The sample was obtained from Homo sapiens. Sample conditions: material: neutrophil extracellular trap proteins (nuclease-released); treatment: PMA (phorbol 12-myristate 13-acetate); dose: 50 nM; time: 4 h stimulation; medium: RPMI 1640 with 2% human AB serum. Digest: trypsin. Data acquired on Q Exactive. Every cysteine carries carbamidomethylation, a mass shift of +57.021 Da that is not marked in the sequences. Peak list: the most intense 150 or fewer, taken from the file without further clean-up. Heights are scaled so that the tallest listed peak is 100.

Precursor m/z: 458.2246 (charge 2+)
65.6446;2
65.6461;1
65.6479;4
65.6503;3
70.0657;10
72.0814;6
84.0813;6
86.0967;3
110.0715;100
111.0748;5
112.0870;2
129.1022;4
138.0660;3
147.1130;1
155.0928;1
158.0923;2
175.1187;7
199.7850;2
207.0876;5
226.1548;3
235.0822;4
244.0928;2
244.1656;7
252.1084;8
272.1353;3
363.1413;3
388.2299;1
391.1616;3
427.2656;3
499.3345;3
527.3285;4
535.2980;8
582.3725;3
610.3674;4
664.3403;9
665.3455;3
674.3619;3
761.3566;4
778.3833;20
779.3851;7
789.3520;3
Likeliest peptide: HNENFVR (0.95)
Modifications: none; Elemental formula: C39H58N14O12; Calculated mass: 914.4359 Da; Mass error: -1.3 ppm; Share of listed intensity explained: 70%; Backbone bonds with an ion: 4 of 6; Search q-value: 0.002; From protein: Tubulin polyglutamylase TTLL13 (TTLL13, A6NNM8); Taxon: Homo sapiens; Precursor neutral mass: 914.435 Da
Identified fragments: 110.0715 imm H, 778.3833 y6, 664.3403 y5, 535.2980 y4, 252.1084 b2, 779.3851 y6 isotope, 175.1187 y1, 72.0814 imm V, 111.0748 imm H isotope, 235.0822 b2-NH3, 761.3566 y6-NH3, 665.3455 y5 isotope, 391.1616 int(ENF), 363.1413 b3-H2O, 158.0923 y1-NH3, 112.0870 imm R-NH3, 244.0928 int(NE)